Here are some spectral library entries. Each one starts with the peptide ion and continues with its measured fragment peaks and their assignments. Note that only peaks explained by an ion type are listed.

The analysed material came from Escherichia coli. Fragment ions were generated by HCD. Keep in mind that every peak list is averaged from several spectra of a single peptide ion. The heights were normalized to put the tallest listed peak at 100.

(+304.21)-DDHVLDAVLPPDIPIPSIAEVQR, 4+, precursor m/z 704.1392
101.07 9 immonium Q
102.06 24 immonium E
110.07 17 immonium H
157.10 13 internal-PS-28
175.12 34 y1
183.15 49 internal-LP-28
185.09 17 internal-PS
193.11 25 y3-17^2+
211.15 20 internal-LP
213.09 16 internal-PD
298.18 9 internal-IPS
305.21 16 tag ion
310.14 100 internal-PPD
336.67 13 b3^2+
386.20 10 b4^2+
395.23 26 internal-PIPS
402.25 9 y3
420.24 8 b1
423.23 29 internal-LPPD
450.25 16 y8^2+
500.26 44 b6^2+
535.27 15 b2
535.78 66 b7^2+
585.31 26 b8^2+
602.33 14 y5
633.36 7 internal-PPDIPI
641.85 8 b9^2+
672.33 15 b3
715.42 8 y6
771.39 9 b4
802.45 16 y7
884.48 35 b5
899.50 78 y8
999.50 10 b6
1070.55 11 b7
1109.64 19 y10
1169.62 18 b8
1282.70 23 b9
How sure: 99%

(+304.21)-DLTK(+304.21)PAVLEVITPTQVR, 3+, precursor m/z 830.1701
101.07 10 immonium Q
141.10 26 internal-PA-28
169.10 24 internal-PA
175.12 46 y1
243.14 9 internal-LE
268.17 16 internal-PAV
305.21 33 tag ion
420.24 100 b1
533.33 25 b2
533.84 61 b4^2+
583.33 15 y5-17
600.35 44 y5
616.36 15 b3-18
617.89 46 b6^2+
634.38 21 b3
667.42 35 b7^2+
701.40 38 y6
723.97 19 b8^2+
788.49 48 b9^2+
814.49 46 y7
838.02 19 b10^2+
913.55 39 y8
1042.60 39 y9
1155.69 46 y10
1254.76 16 y11
1422.85 72 y13
How sure: 99%

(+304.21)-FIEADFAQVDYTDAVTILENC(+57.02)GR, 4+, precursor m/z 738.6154
101.07 27 immonium Q
102.06 23 immonium E
136.08 69 immonium Y
158.09 10 y1-17
175.12 24 y1
183.11 14 internal-VT-18
187.07 12 internal-AD
187.15 26 internal-TI-28
197.13 19 internal-TI-18
200.10 21 internal-AQ
201.12 15 internal-VT
215.14 22 internal-TI
217.08 13 internal-TD
219.11 8 internal-FA
243.13 17 internal-IE
251.10 22 internal-DY-28
279.10 11 internal-DY
288.12 11 internal-TDA
305.21 18 tag ion
343.17 8 internal-QVD
375.14 9 y3-17
380.15 10 internal-DYT
392.17 9 y3
424.28 8 a1
452.28 65 b1
506.22 41 y4
565.37 40 b2
635.26 68 y5
694.41 36 b3
748.34 84 y6
765.45 8 b4
861.43 33 y7
880.47 100 b5
962.48 55 y8
1027.54 30 b6
1061.55 14 y9
1098.58 22 b7
How sure: 99%